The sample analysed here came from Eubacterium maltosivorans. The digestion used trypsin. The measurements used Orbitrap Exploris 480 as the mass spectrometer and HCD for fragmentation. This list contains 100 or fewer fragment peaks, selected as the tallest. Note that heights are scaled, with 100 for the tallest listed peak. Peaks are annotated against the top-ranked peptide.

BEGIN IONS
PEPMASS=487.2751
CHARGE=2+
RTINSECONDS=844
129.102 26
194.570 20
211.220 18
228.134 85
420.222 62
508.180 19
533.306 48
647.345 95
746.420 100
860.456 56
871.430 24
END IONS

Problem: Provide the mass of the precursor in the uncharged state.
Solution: 972.536 Da, calculated as (m/z − 1.00728) × 2.

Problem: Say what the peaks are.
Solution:
  228.134 b2
  420.222 y4
  533.306 y5
  647.345 y6
  746.420 y7
  860.456 y8

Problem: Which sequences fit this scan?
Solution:
- INVNLGTSR	99%

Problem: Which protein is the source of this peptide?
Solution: Phosphomethylpyrimidine synthase (thiC, A0A4P9C6L4), residues 67 to 75.

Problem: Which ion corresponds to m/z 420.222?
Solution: The ion y4 gives the peak at m/z 420.222; it corresponds to the last 4 residues (GTSR), charge 1+.

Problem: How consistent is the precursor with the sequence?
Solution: By calculation the m/z is 487.2749, which means an error of +0.4 ppm.

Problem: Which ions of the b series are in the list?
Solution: b2.